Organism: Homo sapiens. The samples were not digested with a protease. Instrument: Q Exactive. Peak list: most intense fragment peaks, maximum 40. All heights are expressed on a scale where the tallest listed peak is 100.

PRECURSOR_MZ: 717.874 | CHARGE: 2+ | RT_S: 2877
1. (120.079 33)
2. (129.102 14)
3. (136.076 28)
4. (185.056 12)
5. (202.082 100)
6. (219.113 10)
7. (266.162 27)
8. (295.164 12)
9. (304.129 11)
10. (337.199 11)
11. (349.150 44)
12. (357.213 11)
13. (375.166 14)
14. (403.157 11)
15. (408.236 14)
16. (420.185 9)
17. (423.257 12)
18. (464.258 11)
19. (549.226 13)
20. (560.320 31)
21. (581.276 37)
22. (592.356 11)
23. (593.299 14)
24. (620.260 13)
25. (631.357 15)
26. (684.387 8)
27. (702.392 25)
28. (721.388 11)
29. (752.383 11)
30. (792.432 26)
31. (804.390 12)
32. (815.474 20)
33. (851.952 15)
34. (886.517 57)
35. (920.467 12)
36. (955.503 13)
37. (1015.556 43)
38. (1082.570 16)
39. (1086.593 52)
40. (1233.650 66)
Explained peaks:
120.079,immonium F
136.076,immonium Y
185.056,b2-NH3
202.082,b2
219.113,int FA
266.162,int HK
295.164,y2
337.199,int AHK
349.150,b3
403.157,b4-NH3
408.236,y7(2+)
420.185,b4
423.257,y3
549.226,b5
560.320,y4
620.260,b6
631.357,y5
702.392,y6
804.390,b8
815.474,y7
886.517,y8
1015.556,y9
1086.593,y10
1233.650,y11
First choice: SNFAEALAAHKYL, confident, 99%
Mods: none; Formula: C66H99N17O19; Calculated monoisotopic mass: 1433.7303 Da; Bond coverage: 10 of 12; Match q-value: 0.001; Protein match: Protein disulfide-isomerase (P4HB, P07237); Neutral mass: 1433.733 Da; Order not fixed by the main ion series: S1-N2, Y12-L13